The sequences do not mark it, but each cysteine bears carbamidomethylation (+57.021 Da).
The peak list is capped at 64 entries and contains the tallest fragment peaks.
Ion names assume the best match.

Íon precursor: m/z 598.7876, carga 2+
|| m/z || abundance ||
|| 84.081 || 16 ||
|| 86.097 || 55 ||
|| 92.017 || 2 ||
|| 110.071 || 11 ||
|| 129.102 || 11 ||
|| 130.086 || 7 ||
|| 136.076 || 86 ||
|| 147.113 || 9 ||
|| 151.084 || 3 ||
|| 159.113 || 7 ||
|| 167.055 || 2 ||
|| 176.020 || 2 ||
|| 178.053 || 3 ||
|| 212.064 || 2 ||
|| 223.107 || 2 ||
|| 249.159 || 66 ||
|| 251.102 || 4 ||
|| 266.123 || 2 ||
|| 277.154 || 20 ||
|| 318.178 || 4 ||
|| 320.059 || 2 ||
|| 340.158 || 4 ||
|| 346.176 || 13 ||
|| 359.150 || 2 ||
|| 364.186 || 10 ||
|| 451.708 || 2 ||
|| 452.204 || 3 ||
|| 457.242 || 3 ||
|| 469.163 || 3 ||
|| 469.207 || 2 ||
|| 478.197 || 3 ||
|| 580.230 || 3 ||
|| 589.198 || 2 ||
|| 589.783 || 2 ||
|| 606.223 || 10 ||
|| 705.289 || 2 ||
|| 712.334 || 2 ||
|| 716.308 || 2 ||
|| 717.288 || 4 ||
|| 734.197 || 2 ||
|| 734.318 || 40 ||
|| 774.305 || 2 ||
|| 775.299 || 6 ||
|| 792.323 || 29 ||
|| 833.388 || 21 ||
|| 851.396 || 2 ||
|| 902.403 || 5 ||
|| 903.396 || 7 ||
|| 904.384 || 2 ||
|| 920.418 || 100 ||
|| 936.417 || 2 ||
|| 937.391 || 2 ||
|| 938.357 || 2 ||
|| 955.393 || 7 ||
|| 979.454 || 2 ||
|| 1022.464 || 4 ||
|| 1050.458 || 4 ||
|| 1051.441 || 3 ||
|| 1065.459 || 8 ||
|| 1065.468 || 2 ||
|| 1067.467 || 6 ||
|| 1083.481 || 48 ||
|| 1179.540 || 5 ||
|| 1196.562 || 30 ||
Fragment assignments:
84.081  immonium K-NH3
86.097  immonium L/I
110.071  immonium H
129.102  y1-H2O
130.086  y1-NH3
136.076  immonium Y
147.113  y1
223.107  int. YS-CO
249.159  a2
251.102  int. YS
266.123  int. HQ
277.154  b2
318.178  y3
346.176  b3-H2O
359.150  y6-NH3++
364.186  b3
451.708  y8-H2O++
452.204  y8-NH3++
580.230  y5-NH3
589.783  precursor-H2O++
716.308  y6-H2O
717.288  y6-NH3
734.318  y6
833.388  y7
902.403  y8-H2O
903.396  y8-NH3
920.418  y8
936.417  b8
1022.464  a9
1050.458  b9
1065.468  y9-H2O
1083.481  y9
1196.562  precursor
ID: LYSVHQEGNK + a sodium ion in place of a proton (+21.982 Da) (site open) (strong, 90%)
Measured neutral mass: 1195.561 Da

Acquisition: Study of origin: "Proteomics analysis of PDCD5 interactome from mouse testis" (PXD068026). Sampled organism(s): Mus musculus. PDCD5 immunoprecipitation from testis; SDS-PAGE, in-gel reduction, alkylation and trypsin digestion; C18 StageTip cleanup; nano-LC on 25 cm C18 column, 30 min gradient; Q Exactive Plus, HCD, data-dependent acquisition. Sample conditions: material: testis; genotype: wild type; extract: PDCD5 immunoprecipitate. For digestion, trypsin was used. These spectra were measured on Q Exactive Plus. The software merged each recognised isotope cluster into one peak at charge 1.